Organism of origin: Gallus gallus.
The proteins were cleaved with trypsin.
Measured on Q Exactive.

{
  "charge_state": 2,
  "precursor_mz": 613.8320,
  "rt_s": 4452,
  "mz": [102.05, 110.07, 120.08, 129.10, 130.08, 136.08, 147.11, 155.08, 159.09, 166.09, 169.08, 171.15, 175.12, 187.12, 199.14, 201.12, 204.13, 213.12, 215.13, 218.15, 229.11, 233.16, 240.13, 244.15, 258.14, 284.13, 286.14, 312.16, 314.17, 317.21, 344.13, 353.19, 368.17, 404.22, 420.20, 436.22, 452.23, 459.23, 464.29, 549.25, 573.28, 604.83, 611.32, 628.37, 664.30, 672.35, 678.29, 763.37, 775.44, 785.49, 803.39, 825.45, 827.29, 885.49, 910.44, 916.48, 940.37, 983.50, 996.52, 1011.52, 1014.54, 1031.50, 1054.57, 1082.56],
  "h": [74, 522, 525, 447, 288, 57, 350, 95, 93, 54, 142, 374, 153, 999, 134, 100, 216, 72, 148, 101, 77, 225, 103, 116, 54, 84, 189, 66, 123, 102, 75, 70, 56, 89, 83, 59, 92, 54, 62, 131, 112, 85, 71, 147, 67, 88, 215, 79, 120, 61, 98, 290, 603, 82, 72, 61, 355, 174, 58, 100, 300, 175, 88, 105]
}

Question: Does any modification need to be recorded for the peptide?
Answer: The answer is no.

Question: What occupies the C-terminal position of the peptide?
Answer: Lysine, K.

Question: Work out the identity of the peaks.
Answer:
- 110.07: imm H
- 120.08: imm F
- 129.10: y1-H2O
- 147.11: y1
- 204.13: y2
- 312.16: int(VPD)
- 452.23: b4
- 459.23: int(PDVF)
- 464.29: y4
- 604.83: prec-H2O++
- 664.30: b6
- 763.37: b7
- 775.44: y7
- 910.44: b8

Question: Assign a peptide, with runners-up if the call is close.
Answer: HTNVPDVFLGK
Confidence in the match: 0.99

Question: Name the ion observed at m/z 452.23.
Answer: The peak at m/z 452.23 is assigned to b4, which represents the first 4 residues (HTNV), charge 1+.

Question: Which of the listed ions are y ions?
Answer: y1, y2, y4 and y7.